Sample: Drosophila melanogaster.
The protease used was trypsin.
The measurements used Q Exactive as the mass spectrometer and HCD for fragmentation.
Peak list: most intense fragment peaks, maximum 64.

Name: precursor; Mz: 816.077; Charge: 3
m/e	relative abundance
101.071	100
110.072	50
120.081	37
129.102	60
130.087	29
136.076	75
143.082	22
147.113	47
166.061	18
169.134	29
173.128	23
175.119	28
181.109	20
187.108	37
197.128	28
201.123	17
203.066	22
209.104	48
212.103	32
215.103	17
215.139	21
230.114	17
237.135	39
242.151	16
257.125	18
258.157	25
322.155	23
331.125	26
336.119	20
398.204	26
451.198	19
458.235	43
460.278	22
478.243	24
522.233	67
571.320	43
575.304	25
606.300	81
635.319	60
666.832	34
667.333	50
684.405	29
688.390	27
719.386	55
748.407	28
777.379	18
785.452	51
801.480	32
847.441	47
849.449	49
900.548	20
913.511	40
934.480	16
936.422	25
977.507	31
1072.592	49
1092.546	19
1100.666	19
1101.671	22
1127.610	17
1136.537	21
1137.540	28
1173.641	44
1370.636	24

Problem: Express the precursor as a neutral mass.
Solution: Taking the proton mass 1.00728 off the m/z and then multiplying by 3 gives 2445.209 Da.

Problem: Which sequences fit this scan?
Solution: HAPTAQIQSTGYDVQTLIAEM(+15.99)R - 99%

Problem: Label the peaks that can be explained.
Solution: 175.119: y1, 322.155: y2, 451.198: y3, 522.233: y4, 635.319: y5, 748.407: y6, 849.449: y7, 977.507: y8, 209.104: b2, 478.243: b5, 606.300: b6, 719.386: b7, 847.441: b8, 934.480: b9, 1092.546: b11, 1370.636: b13, 1136.537: b21^2, 258.157: y2-64, 458.235: y4-64, 571.320: y5-64, 684.405: y6-64, 785.452: y7-64, 913.511: y8-64, 1127.610: y10-64, 181.109: a2, 336.119: GYD internal, 398.204: PTAQ internal, 101.071: Q immonium, 110.072: H immonium, 136.076: Y immonium

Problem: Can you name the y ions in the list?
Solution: y1, y2, y3, y4, y5, y6, y7 and y8.

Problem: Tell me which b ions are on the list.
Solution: b2, b5, b6, b7, b8, b9, b11, b13 and b21.

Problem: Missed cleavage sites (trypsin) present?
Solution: No.